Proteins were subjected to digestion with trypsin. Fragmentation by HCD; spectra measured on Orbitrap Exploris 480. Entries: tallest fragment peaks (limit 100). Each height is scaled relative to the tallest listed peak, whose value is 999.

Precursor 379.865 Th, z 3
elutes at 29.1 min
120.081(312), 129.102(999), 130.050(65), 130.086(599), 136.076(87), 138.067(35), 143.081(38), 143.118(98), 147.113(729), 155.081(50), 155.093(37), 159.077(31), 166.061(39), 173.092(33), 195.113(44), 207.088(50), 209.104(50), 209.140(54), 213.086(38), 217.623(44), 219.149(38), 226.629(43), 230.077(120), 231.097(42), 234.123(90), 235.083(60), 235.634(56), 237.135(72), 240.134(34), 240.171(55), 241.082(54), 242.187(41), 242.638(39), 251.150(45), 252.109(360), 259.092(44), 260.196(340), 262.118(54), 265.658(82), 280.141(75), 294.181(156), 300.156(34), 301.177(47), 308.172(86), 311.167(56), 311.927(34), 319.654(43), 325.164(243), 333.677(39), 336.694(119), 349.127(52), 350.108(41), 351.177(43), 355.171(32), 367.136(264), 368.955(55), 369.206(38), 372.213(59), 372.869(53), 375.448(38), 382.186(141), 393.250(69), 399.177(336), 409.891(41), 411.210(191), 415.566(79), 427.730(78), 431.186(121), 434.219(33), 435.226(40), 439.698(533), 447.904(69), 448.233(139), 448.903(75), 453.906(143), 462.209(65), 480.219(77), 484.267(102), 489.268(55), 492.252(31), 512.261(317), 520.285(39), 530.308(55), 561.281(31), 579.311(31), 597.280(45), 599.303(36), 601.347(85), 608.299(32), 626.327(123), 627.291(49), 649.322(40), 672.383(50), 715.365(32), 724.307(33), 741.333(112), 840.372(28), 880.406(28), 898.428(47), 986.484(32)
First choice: HNFIHNDIK
How sure: high, 99%
Molecular formula: C51H76N16O14
Calculated mass: 1136.5727 Da
Explained intensity: 59%
Backbone bonds with an ion: 7 of 8
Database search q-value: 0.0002
Precursor neutral mass: 1136.573 Da
Order taken from the database: H1-N2
Fragment annotation: 120.081 -> Imm-F, 129.102 -> y1-H2O, 130.086 -> y1-NH3, 147.113 -> y1, 230.077 -> int ND, 234.123 -> int NF-CO, 235.083 -> b2-NH3, 242.187 -> y2-H2O, 251.150 -> int IH, 252.109 -> b2, 260.196 -> y2, 262.118 -> int NF, 325.164 -> b5^2, 367.136 -> int HND, 382.186 -> b6^2, 399.177 -> b3, 431.186 -> b7-NH3^2, 435.226 -> y7-NH3^2, 439.698 -> b7^2, 480.219 -> int IHND, 484.267 -> a4, 489.268 -> y4, 492.252 -> y8-NH3^2, 512.261 -> b4, 626.327 -> y5, 649.322 -> b5